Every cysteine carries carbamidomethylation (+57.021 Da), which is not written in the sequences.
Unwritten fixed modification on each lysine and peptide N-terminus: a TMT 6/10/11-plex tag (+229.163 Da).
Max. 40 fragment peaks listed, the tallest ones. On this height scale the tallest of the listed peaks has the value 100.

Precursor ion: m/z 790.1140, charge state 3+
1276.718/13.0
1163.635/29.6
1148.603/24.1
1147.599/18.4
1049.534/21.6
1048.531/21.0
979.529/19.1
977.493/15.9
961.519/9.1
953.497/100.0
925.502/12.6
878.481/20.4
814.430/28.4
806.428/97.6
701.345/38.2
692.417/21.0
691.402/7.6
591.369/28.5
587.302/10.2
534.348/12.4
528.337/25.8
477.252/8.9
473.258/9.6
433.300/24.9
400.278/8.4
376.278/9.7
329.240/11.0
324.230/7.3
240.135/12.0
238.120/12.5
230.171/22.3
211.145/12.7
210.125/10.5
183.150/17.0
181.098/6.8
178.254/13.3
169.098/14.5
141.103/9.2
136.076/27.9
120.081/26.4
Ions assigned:
120.081	imm. F
136.076	imm. Y
183.150	int PI-CO
211.145	int PI
230.171	cleaved tag
324.230	int PIL
329.240	b1
376.278	y1
400.278	b2
433.300	y2
528.337	b3
534.348	y3
591.369	y4
691.402	b4
692.417	y5
806.428	b5
878.481	y7
925.502	a6
953.497	b6
961.519	y8-H2O
979.529	y8
1163.635	b8
1276.718	b9
Possible identities:
1. VAQYDFPILITGETGTGK (confidence 99%)
Calculated monoisotopic mass: 2367.3092 Da; Mass error: +4.6 ppm; Explained intensity: 67%; Bonds covered: 15 of 17; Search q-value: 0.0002; Protein: Sigma54 specific transcriptional regulator, Fis family (Dhaf_1361, B8G299); Organism: Desulfitobacterium hafniense; Observed mass: 2367.320 Da; Stretches of unproven order: P7-I8, G12-E13

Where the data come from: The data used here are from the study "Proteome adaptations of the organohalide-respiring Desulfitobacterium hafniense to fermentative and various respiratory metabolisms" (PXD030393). The sample analysed here came from Desulfitobacterium hafniense DCB-2. Sample details: strain: DCB-2; material: cells; extract: OFF-Gel peptide fraction; fraction: 02. Digestion of the proteins employed trypsin. Note that the data were acquired on Orbitrap Fusion Lumos with HCD fragmentation.